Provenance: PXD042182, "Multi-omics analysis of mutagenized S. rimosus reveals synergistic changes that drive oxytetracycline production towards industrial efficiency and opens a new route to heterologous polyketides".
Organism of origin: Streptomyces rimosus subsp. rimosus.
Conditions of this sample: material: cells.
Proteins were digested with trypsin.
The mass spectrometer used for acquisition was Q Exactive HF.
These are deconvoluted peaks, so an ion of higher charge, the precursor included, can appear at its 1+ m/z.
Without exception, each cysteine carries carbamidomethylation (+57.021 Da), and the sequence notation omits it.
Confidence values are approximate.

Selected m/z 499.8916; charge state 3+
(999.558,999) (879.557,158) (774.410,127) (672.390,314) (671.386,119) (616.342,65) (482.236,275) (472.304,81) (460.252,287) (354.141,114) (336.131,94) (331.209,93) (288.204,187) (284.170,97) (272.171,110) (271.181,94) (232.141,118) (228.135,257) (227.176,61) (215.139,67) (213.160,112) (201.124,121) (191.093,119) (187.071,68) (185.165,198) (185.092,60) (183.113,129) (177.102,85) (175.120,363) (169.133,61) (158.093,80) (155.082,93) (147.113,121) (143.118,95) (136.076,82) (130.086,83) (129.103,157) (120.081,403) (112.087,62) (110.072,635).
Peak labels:
* 110.072 = imm H
* 112.087 = imm R-NH3
* 120.081 = imm F
* 136.076 = imm Y
* 158.093 = y(1)-NH3
* 175.120 = y(1)
* 177.102 = a(2)
* 232.141 = y(2)
* 331.209 = y(3)
* 460.252 = y(4)
* 616.342 = y(6)
Sequence: GFYHMMDGVEVGR
Confidence: 0.90
Mods: none
Calculated monoisotopic mass: 1496.6541 Da
Matched intensity: 33%
Backbone bonds with an ion: 5 of 12
Taxon: Streptomyces rimosus
Residues the ladder does not order: G1-D7, G8-V9